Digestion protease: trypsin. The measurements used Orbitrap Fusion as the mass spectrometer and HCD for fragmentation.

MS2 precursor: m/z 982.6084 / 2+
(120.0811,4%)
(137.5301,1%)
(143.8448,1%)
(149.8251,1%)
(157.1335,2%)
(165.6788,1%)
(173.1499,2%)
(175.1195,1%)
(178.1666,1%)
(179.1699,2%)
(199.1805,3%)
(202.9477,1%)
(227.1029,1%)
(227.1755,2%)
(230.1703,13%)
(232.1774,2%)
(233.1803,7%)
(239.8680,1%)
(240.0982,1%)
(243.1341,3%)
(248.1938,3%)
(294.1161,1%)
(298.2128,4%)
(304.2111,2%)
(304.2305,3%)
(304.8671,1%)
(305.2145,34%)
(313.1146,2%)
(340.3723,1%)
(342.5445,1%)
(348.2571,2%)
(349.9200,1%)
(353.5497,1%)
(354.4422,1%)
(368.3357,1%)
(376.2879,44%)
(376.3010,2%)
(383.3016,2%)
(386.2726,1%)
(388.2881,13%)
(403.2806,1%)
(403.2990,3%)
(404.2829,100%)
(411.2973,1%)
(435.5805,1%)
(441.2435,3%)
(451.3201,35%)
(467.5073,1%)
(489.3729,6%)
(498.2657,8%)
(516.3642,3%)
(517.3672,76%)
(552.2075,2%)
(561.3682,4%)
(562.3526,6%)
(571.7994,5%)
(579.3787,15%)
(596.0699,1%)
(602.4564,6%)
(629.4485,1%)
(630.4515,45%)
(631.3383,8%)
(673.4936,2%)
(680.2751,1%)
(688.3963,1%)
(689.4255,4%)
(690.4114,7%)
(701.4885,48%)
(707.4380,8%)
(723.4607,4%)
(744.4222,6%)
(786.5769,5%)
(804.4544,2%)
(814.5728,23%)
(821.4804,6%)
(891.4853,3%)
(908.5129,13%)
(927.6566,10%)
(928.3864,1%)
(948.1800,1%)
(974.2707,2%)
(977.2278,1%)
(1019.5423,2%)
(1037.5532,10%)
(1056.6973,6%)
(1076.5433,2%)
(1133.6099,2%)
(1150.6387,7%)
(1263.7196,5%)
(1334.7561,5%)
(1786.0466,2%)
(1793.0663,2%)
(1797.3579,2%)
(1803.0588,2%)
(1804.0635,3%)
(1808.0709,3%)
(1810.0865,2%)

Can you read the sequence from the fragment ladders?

The neutral mass is 1963.202 Da for the 2+ precursor at m/z 982.6084.

With water plus a proton (19.018) as the starting point, the y ladder from the C-terminus reads:
y1 451.3201: +432.3023 = K(+304.21)
y2 579.3787: +128.0586 = Q
y3 707.4380: +128.0593 = Q
y4 821.4804: +114.0424 = N
y5 908.5129: +87.0325 = S
y6 1037.5532: +129.0403 = E
y7 1150.6387: +113.0855 = L/I
y8 1263.7196: +113.0809 = L/I
y9 1334.7561: +71.0365 = A
From the last y ion to the whole peptide (MH+): 629.45 = unidentified residues

The b-ion series, read from the N-terminus, with a start of 1.007 (one proton):
b1 404.2829: +403.2756 = V with the terminal +304.21
b2 517.3672: +113.0843 = L/I
b3 630.4515: +113.0843 = L/I
b4 701.4885: +71.0370 = A
b5 814.5728: +113.0843 = L/I
b6 927.6566: +113.0838 = L/I
b7 1056.6973: +129.0407 = E

The matched sequence, (+304.21)-VLIALLESNQQK(+304.21), has a theoretical mass of 1963.196 Da. These steps cannot tell L from I.

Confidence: 99%
Interpreted peaks:
ion	m/z
y1+	451.32
y2+	579.38
y3+	707.44
y4+	821.48
y5+	908.51
y6+	1037.55
y7+	1150.64
y8+	1263.72
y9+	1334.76
b1+	404.28
b2+	517.37
b3+	630.45
b4+	701.49
b5+	814.57
b6+	927.66
b7+	1056.70
y2-H2O+	561.37
y2-NH3+	562.35
y3-H2O+	689.43
y3-NH3+	690.41
y4-NH3+	804.45
y5-NH3+	891.49
y6-H2O+	1019.54
y7-NH3+	1133.61
a1+	376.29
a2+	489.37
a3+	602.46
a4+	673.49
a5+	786.58
internal LI-CO	199.18
internal LI	227.18
internal LE	243.13
internal LIA	298.21
internal LIAL	411.30
cleaved tag	305.21